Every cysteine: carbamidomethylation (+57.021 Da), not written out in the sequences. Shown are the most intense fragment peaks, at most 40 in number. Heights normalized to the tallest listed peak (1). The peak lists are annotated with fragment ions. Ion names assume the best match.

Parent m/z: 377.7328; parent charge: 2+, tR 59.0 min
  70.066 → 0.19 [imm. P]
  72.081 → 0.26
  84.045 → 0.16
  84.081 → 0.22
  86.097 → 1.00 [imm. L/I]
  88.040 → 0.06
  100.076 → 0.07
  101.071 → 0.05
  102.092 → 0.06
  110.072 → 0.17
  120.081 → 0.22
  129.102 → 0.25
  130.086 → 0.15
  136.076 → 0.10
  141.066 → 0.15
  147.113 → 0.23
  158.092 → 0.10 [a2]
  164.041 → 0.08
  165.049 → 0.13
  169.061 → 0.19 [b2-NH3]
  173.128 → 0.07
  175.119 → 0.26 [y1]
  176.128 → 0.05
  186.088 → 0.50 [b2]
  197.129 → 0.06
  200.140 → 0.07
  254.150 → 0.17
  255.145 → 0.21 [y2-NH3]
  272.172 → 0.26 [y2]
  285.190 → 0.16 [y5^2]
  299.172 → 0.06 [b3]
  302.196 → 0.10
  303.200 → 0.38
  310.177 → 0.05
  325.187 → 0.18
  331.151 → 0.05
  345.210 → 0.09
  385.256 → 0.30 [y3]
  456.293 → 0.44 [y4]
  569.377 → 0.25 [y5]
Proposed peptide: ANLAIPR, very strong
Chemical formula: C33H59N11O9
Calculated mass: 753.4497 Da
Mass error: +1.8 ppm
Observed mass: 753.451 Da
Residues whose order the peaks leave open: A1-N2

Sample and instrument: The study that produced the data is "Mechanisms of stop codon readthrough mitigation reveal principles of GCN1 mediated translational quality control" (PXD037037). The study covers Caenorhabditis elegans and Homo sapiens. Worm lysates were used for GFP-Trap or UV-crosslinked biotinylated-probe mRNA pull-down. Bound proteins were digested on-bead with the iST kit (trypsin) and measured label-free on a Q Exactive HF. For digestion, trypsin was used. Instrument used: Q Exactive HF. Fragmentation used: HCD.